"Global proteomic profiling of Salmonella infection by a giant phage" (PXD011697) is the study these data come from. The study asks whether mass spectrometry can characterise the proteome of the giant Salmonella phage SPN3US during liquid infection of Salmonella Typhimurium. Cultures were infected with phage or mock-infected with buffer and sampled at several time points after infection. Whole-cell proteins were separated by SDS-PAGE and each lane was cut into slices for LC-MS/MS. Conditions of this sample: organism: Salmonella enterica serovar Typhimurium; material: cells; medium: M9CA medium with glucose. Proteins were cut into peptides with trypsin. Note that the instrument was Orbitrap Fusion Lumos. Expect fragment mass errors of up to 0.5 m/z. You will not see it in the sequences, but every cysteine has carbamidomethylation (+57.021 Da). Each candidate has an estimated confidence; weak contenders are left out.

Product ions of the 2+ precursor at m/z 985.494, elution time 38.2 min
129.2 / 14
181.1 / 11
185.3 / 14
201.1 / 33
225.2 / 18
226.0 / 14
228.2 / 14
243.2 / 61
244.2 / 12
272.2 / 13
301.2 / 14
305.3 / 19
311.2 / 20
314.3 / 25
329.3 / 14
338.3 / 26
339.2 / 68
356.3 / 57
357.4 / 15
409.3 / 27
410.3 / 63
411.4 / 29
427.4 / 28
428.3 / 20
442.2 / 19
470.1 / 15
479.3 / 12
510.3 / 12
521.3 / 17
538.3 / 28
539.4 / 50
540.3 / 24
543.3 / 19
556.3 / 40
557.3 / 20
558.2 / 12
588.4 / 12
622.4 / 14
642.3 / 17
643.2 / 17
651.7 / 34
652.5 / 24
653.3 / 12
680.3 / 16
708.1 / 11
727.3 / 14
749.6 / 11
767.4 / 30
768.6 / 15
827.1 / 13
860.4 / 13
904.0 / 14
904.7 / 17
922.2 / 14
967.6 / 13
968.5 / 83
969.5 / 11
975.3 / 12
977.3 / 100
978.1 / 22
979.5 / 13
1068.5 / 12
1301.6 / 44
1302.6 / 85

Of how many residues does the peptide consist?
The peptide has 19 residues.

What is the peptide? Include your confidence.
QNLAELPASAAHSHTHASK
Est. probability: 99%

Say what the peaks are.
977.3 [parent-NH3(2+)], 339.2 [b3-NH3], 410.3 [b4-NH3], 243.2 [b2], 356.3 [b3], 539.4 [b5-NH3], 1301.6 [y13], 556.3 [b5], 651.7 [y13(2+)], 767.4 [y7], 538.3 [b5-H2O], 409.3 [b4-H2O], 338.3 [b3-H2O], 540.3 [b5-NH3 iso1], 557.3 [b5 iso1], 305.3 [y3], 543.3 [y5], 442.2 [y4], 225.2 [b2-H2O], 680.3 [y6], 768.6 [y7 iso1], 357.4 [b3 iso1], 129.2 [y1-H2O], 967.6 [a10], 708.1 [y14(2+)]